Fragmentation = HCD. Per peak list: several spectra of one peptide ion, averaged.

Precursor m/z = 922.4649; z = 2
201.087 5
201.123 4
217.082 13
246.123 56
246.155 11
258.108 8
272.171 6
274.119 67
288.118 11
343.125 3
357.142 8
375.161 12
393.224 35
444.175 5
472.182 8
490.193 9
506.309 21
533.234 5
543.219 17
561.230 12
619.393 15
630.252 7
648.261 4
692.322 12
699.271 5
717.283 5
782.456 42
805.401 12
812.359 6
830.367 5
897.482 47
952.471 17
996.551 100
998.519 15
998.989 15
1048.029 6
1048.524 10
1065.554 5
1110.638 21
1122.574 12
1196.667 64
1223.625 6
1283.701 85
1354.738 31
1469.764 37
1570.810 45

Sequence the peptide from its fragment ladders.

The 2+ precursor ion, m/z 922.4649, has neutral mass 1842.915 Da.

Here is the y series, read from the C-terminus and starting from water plus a proton (19.018):
y2 246.155: +227.137 = a gap that fits A + R, or L/I + N, or Q + V (order open)
y3 393.224: +147.069 = F
y4 506.309: +113.085 = L/I
y5 619.393: +113.084 = L/I
y6 782.456: +163.063 = Y
y7 897.482: +115.026 = D
y8 996.551: +99.069 = V
y10 1196.667: +200.116 = a gap that fits L/I + S, or T + V (order open)
y11 1283.701: +87.034 = S
y12 1354.738: +71.037 = A
y13 1469.764: +115.026 = D
y14 1570.810: +101.046 = T
The gap from the last y ion to the whole peptide (MH+) is 273.11, which corresponds to a gap that fits S + W (order open)

b ions: N-terminus first, starting mass one proton (1.007):
b2 274.119: +273.112 = a gap that fits S + W (order open)
b4 490.193: +216.074 = a gap that fits C + L/I, or D + T, or E + S (order open)
b5 561.230: +71.037 = A
b6 648.261: +87.031 = S

These singly charged ions give only part of the sequence: [273.112 Da]TDAS[200.116 Da]VDYLLF[227.137 Da]. I and L are not distinguished.

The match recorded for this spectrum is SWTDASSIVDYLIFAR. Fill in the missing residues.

SW accounts for the 273.112 gap (calc. 273.111).
SI accounts for the 200.116 gap (calc. 200.116).
AR accounts for the 227.137 gap (calc. 227.138).
The whole peptide comes to 1842.915 Da, against 1842.915 measured.

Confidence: very high
Ions assigned:
996.55,y8
1283.70,y11
274.12,b2
1196.67,y10
246.12,a2
897.48,y7
1570.81,y14
782.46,y6
1469.76,y13
393.22,y3
1354.74,y12
506.31,y4
543.22,b5-H2O
619.39,y5
217.08,TD internal
561.23,b5
288.12,TDA internal
246.16,y2
490.19,b4
472.18,b4-H2O
630.25,b6-H2O
717.28,b7-H2O
830.37,b8-H2O
533.23,a5
648.26,b6
201.12,SI internal